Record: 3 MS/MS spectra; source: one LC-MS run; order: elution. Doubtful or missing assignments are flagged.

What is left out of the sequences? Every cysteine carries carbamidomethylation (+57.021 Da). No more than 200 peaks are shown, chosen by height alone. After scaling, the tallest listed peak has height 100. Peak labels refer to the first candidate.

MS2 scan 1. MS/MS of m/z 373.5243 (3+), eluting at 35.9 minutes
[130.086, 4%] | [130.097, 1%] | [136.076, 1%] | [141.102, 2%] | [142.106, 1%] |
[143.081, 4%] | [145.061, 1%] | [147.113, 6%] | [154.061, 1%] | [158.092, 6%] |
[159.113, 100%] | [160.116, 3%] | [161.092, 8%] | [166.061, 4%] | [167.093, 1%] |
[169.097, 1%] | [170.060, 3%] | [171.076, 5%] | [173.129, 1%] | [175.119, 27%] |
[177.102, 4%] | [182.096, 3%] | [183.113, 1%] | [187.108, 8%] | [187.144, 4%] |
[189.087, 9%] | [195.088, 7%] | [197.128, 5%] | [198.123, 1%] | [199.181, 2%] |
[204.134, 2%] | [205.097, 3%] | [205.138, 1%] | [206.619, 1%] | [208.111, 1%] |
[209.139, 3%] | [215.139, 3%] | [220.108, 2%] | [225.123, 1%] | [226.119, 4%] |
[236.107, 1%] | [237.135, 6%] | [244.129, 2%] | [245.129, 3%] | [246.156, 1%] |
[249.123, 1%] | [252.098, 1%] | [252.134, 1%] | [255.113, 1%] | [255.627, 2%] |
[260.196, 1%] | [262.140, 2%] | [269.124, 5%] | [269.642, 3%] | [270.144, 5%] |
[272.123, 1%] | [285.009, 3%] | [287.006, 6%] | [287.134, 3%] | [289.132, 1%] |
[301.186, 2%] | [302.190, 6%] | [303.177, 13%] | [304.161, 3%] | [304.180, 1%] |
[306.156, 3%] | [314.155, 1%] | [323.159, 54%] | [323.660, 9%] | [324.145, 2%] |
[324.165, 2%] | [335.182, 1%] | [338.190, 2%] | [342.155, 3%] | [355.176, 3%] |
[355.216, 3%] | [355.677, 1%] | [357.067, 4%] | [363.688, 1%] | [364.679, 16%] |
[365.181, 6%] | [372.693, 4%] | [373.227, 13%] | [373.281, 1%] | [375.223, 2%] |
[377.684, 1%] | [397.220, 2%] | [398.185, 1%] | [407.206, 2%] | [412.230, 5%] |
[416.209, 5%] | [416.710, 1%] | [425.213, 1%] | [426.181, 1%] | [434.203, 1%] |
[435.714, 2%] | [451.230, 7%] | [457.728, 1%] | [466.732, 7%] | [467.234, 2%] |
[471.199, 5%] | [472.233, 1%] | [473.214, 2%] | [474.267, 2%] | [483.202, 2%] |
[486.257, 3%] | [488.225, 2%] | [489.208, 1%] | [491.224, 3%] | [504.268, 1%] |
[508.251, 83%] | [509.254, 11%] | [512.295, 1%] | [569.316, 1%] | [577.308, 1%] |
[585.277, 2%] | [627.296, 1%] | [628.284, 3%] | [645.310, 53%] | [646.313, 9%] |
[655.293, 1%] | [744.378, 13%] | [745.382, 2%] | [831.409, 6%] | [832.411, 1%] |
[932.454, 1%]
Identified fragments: nothing assigned
First choice: none found

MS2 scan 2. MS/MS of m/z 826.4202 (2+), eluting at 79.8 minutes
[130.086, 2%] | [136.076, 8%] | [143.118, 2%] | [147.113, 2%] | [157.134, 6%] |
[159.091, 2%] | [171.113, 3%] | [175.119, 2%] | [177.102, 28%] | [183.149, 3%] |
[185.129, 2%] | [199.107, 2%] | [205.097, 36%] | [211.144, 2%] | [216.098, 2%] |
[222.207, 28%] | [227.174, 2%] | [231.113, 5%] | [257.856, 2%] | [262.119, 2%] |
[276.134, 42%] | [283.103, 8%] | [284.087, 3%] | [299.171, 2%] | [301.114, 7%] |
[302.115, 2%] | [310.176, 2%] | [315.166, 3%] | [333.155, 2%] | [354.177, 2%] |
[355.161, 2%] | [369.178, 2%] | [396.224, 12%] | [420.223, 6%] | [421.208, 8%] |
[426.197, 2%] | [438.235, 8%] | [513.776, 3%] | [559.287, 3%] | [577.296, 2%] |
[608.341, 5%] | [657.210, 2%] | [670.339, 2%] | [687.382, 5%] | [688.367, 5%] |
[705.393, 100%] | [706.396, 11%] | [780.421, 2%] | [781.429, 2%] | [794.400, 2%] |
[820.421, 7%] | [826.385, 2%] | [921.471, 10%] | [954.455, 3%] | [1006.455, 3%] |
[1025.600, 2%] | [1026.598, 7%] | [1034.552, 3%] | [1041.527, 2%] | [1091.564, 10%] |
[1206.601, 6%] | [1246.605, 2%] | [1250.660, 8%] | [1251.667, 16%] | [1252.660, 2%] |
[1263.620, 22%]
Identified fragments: 147.113 = y1; 310.176 = y2; 438.235 = y3; 608.341 = y5; 705.393 = y6; 820.421 = y7; 921.471 = y8; 1034.552 = y9; 1091.564 = y10; 1206.601 = y11; 1263.620 = y12; 205.097 = b2; 276.134 = b3; 130.086 = y1-17; 420.223 = y3-18; 421.208 = y3-17; 688.367 = y6-17; 1246.605 = y12-17; 177.102 = a2; 143.118 = internal IG-28; 157.134 = internal AI-28; 171.113 = internal IG; 185.129 = internal AI; 299.171 = internal GIQ; 396.224 = internal PGIQ; 559.287 = internal PGIQY; 136.076 = Imm-Y; 706.396 = y6 13C
First choice: GFAIGN[Deamidated]GLTDPGIQYK
Posterior probability: 90%
Lower-ranked matches: nothing close

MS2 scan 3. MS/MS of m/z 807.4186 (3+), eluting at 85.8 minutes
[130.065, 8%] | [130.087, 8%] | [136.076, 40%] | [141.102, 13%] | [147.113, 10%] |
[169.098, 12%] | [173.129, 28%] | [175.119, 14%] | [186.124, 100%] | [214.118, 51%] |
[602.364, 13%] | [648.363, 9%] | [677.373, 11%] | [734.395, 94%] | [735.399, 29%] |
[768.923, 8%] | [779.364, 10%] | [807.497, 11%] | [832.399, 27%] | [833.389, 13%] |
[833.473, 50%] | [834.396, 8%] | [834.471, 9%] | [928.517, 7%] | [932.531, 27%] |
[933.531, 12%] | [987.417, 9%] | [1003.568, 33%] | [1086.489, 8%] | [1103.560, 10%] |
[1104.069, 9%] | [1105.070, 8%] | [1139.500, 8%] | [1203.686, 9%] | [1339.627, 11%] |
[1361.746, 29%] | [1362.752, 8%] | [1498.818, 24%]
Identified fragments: 175.119 = y1; 677.373 = y6; 734.395 = y7; 932.531 = y9; 1003.568 = y10; 1203.686 = y12; 1361.746 = y14; 1498.818 = y15; 1103.560 = y22^2; 214.118 = b2; 186.124 = a2; 735.399 = y7 13C; 933.531 = y9 13C; 1104.069 = y22^2 13C; 1362.752 = y14 13C
First choice: NVVDGSTTFHSATVAVVGGNFLAR picked at isotope +1
Posterior probability: 90%
Lower-ranked matches: nothing close

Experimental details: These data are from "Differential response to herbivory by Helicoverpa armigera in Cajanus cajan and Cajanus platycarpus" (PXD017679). Taxonomy: Cajanus cajan. The sample: material: leaf. Digestion: trypsin. Measured on Q Exactive HF.